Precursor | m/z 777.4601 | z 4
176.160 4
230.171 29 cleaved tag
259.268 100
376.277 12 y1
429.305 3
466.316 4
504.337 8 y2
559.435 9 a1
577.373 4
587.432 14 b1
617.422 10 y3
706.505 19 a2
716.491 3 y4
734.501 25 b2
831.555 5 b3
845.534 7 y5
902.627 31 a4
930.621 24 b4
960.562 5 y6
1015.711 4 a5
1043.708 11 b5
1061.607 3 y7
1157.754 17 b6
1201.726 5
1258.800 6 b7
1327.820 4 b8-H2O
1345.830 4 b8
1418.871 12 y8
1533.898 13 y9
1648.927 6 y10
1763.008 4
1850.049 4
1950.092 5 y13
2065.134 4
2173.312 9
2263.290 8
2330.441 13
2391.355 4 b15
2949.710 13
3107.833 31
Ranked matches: {"[+229.1629]-K[+229.1629]FPVLNTSIDDK[+229.1629]TDEVIQK[+229.1629]": "99%"}
Molecular formula: C129[13C]16H240N28[15N]4O41
Share of listed intensity explained: 59%
Cleavages seen: 18 of 18
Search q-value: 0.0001
Neutral mass: 3105.811 Da

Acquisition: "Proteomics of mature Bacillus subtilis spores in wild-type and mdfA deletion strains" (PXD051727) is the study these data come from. Sample source (organism): Bacillus subtilis PY79. Recorded for this sample: strain: PY79; material: mature spores; extract: high pH reversed-phase peptide fraction; fraction: 6. Proteolytic enzyme: trypsin. What were the spectra measured on? Orbitrap Fusion.